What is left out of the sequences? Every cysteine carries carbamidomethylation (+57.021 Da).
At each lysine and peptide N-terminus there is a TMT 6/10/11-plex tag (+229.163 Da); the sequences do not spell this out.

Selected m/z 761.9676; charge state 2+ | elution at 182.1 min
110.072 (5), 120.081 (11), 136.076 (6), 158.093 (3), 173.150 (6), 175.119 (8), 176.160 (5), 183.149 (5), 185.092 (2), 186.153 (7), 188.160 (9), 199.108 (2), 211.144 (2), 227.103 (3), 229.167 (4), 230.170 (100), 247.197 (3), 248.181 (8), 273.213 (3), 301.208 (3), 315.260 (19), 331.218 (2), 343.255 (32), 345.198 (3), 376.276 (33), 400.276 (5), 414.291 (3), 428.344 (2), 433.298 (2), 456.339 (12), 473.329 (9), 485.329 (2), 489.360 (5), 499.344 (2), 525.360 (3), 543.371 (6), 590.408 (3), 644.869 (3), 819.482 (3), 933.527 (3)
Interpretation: LLSFENTIK (0.99)
PTMs: only the fixed ones
Chemical formula: C65[13C]8H121N13[15N]2O19
Precursor error: +2.2 ppm
Observed mass: 1521.921 Da
Fragment assignments: 120.081 is Imm-F; 230.170 is whole tag; 315.260 is a1+; 343.255 is b1+; 376.276 is y1+; 428.344 is a2+; 456.339 is b2+; 489.360 is y2+; 525.360 is b3-H2O+; 543.371 is b3+; 590.408 is y3+; 819.482 is b5+; 933.527 is b6+

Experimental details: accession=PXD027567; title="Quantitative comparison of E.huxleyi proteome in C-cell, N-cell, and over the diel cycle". The sample originates from Emiliania huxleyi. Protease: trypsin. Precursors were fragmented using HCD; instrument: Q Exactive HF.